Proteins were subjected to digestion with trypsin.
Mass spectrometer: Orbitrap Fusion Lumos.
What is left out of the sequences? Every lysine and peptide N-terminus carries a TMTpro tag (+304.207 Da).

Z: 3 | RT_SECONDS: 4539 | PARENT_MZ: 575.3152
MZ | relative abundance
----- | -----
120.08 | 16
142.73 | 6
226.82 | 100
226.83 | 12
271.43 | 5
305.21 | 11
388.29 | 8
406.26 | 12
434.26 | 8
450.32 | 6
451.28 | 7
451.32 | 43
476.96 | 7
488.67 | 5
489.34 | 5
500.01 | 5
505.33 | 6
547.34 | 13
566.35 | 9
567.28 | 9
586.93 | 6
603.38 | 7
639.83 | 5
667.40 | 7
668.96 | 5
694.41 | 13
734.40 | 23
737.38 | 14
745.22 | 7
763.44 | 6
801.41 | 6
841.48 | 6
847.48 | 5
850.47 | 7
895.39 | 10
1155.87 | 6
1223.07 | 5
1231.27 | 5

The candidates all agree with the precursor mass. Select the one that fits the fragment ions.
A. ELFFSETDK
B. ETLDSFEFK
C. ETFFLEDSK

Option: A; peptide: ELFFSETDK. For the b and y ions, the match counts are 7 for A, 2 for B and 2 for C.

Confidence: 0.99
Annotation:
mz,ion
120.08,Imm-F
305.21,tag ion
406.26,a_1
434.26,b_1
451.32,y_1
547.34,b_2
566.35,y_2
667.40,y_3
694.41,b_3
841.48,b_4